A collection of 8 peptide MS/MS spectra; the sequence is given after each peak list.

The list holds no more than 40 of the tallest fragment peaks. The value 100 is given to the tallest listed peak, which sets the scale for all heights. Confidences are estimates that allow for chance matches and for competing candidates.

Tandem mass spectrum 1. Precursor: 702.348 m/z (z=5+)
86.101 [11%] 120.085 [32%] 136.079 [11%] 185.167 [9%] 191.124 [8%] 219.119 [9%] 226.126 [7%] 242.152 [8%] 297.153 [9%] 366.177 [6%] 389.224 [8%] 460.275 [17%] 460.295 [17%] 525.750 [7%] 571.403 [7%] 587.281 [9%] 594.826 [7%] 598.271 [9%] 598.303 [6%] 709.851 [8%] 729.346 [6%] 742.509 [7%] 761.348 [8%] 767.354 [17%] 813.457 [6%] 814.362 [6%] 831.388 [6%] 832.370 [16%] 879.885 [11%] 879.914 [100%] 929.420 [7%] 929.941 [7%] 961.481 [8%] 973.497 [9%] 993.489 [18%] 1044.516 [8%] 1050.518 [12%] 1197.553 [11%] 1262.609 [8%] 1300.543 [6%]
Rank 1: VLPAQATEYAFAFIQVPQDDDARTDAVDSVVR - very likely, 90%
Fragment annotation:
a2 185.167
int PAQ 297.153
int FAF 366.177
y4 460.295
y11(2+) 594.826
y13(2+) 709.851
y14(2+) 767.354
y15(2+) 831.388
y16(2+) 879.914
y9 961.481
b9 973.497
y18(2+) 993.489
b10 1044.516

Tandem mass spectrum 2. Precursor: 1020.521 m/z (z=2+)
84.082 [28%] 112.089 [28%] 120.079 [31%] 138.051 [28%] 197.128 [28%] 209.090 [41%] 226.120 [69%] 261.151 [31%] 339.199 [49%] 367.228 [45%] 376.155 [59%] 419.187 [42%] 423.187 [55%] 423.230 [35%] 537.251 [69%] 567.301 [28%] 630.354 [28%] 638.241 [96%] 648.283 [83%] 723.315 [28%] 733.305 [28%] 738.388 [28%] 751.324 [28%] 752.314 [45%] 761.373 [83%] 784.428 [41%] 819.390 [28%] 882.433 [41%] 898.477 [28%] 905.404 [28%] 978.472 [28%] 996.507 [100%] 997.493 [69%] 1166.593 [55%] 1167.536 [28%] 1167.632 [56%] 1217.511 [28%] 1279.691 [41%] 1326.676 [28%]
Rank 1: [Gln->pyro-Glu]-QPVDPQLLGIPDYFDIVK - very likely, 90%
Fragment annotation:
imm(K-NH3) 84.082
imm(F) 120.079
b2 209.090
int PQL 339.199
b4 423.187
int PDYFD 638.241
int PDYFDI 751.324
b7 761.373
y6 784.428
y7-NH3 882.433
y8 996.507
y10 1166.593
y11 1279.691

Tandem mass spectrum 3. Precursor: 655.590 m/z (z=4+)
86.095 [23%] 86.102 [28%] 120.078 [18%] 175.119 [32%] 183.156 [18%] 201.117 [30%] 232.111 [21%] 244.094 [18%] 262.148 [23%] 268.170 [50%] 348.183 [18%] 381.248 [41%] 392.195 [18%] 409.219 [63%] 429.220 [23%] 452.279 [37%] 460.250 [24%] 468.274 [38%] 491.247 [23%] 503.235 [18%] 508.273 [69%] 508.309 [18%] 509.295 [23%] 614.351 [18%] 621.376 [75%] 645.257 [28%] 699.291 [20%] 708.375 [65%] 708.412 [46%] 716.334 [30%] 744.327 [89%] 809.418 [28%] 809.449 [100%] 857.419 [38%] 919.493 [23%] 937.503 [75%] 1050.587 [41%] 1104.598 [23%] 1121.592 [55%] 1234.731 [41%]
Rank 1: GLGQEC[Carbamidomethyl]VLSSSPAVLALQTSLVFSR - near certain, 99%
Fragment annotation:
imm(L/I) 86.095
imm(F) 120.078
y1 175.119
y2 262.148
int PAVL 381.248
y3-NH3 392.195
y3 409.219
y8-H2O(2+) 460.250
y5 621.376
b6 645.257
y6 708.412
a7 716.334
b7 744.327
y7 809.449
b8 857.419
y8-H2O 919.493
y8 937.503
y9 1050.587
y10-NH3 1104.598
y11 1234.731

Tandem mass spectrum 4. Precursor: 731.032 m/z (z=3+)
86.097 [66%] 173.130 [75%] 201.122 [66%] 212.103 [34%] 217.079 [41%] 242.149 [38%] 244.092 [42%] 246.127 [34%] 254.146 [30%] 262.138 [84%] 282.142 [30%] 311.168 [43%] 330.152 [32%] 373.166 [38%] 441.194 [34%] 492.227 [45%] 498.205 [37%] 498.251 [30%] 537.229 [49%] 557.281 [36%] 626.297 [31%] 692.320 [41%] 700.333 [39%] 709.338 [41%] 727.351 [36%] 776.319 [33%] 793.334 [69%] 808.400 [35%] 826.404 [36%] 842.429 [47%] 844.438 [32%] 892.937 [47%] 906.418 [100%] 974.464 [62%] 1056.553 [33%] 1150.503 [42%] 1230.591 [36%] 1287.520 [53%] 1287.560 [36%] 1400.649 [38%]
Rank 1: TVQDLTSVVQTLLQQM[Oxidation]QDK - very likely, 90%
Fragment annotation:
imm(L/I) 86.097
b2 201.122
y2 262.138
b3-H2O 311.168
y3-NH3 373.166
y4 537.229
b7-H2O 727.351
y6-NH3 776.319
y7-CH4SO 842.429
b8 844.438
y9-CH4SO 1056.553

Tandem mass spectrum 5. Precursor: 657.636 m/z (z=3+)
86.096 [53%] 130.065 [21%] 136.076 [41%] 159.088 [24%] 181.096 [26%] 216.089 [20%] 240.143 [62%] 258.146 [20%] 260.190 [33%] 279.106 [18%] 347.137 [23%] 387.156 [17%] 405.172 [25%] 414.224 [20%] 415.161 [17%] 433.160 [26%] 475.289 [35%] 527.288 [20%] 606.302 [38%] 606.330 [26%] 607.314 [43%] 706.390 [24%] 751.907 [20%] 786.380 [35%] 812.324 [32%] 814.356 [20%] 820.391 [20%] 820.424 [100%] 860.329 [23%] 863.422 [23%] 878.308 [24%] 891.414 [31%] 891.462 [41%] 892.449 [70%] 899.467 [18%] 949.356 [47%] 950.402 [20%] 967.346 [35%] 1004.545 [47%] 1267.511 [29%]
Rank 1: EGTYDGSWALADVMSQLK - very likely, 90%
Fragment annotation:
imm(L/I) 86.096
imm(Y) 136.076
int MSQ 347.137
y4 475.289
y5 606.330
y7 820.424
y8 891.462
y9 1004.545

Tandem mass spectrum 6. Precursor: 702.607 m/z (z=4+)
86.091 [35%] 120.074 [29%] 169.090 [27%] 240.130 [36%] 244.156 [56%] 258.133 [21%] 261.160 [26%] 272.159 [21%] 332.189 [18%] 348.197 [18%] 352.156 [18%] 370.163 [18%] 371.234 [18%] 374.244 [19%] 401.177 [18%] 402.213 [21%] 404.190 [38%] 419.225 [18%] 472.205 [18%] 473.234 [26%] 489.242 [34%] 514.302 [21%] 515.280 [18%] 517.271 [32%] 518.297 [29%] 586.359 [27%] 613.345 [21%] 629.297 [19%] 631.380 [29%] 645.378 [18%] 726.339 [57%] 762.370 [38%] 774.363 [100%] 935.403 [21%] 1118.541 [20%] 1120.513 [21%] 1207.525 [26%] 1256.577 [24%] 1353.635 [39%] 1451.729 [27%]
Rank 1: VSALFLLPASNFPPPHLEDNMLC[Carbamidomethyl]PK - very likely, 90%
Fragment annotation:
b3-H2O 240.130
int SAL 272.159
b4 371.234
int LFL 374.244
y3 404.190
int SALF 419.225
int LEDN 472.205
y4 517.271
b5 518.297
b6 631.380
y6 762.370
y13(2+) 774.363
y10 1256.577
y11 1353.635

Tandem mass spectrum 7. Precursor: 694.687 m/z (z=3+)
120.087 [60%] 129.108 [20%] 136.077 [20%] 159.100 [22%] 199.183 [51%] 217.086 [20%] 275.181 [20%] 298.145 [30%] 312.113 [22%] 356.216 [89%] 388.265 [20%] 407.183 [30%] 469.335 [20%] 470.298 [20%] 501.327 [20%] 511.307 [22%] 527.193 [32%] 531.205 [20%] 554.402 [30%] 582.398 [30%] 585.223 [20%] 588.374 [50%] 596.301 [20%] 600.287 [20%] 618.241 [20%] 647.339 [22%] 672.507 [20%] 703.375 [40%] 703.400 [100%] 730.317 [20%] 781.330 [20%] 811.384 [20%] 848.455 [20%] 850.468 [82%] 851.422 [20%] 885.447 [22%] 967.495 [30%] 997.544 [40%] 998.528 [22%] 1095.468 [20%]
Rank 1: LLELLDEGSDFFDSLLQK - very likely, 90%
Fragment annotation:
a2 199.183
b3 356.216
b5 582.398
y5 588.374
y6 703.400
y7 850.468
y8 997.544

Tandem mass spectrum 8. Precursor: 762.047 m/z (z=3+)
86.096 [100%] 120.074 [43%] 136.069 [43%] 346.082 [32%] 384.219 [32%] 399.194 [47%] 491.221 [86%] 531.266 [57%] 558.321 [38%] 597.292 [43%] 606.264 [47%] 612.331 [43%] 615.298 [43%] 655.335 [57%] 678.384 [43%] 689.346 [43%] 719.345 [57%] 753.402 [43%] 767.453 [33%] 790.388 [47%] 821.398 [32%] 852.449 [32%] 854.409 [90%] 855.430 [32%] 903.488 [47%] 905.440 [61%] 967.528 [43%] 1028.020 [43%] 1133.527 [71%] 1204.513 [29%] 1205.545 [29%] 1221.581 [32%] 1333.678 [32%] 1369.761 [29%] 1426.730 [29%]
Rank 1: HLSC[Carbamidomethyl]VLSGLIADLDALDVC[Carbamidomethyl]GR - very likely, 90%
Fragment annotation:
imm(L/I) 86.096
b5 597.292
y5 606.264
y6 719.345
y7 790.388
b8 854.409
y10 1133.527

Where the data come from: Sample source (organism): Homo sapiens. Digestion of the proteins employed trypsin. MS/MS acquired on TripleTOF 5600.